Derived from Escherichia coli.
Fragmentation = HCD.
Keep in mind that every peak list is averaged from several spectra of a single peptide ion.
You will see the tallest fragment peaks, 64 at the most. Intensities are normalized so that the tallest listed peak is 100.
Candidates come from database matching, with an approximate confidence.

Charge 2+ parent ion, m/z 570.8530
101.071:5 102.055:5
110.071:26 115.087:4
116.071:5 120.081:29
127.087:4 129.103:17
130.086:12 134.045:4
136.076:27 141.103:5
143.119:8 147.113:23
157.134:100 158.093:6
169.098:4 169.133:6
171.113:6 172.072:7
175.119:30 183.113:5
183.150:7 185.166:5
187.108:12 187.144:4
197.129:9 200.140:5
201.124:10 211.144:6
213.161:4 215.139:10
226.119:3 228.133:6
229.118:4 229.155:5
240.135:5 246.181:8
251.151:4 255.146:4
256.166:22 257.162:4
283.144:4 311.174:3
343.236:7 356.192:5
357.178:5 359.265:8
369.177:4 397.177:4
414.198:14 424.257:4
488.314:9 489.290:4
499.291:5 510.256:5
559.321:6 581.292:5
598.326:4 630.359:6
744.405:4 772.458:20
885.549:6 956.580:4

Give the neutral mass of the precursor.
A neutral mass of 1139.691 Da follows from (m/z − 1.00728) × 2.

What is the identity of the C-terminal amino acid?
Lysine, K.

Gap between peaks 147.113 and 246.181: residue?
Here the gap is 99.068, a match for valine (V) with its residue mass of 99.068.

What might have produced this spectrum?
ALAIGNIELVK
Assignment confidence: confident

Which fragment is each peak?
- imm(E), 102.055
- y1-H2O, 129.103
- y1-NH3, 130.086
- y1, 147.113
- a2, 157.134
- y2-NH3, 229.155
- y2, 246.181
- b3, 256.166
- int. AIGN, 356.192
- int. NIE, 357.178
- y3, 359.265
- int. GNIE, 414.198
- y4, 488.314
- y7, 772.458
- y8, 885.549
- y9, 956.580

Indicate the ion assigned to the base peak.
mz=157.134; ion=a2; description=the first 2 residues (AL), charge 1+, minus CO

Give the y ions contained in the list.
y1, y2, y3, y4, y7, y8 and y9.

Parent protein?
ATP-dependent 6-phosphofructokinase isozyme 2 (pfkB, P06999), residues 175 to 185.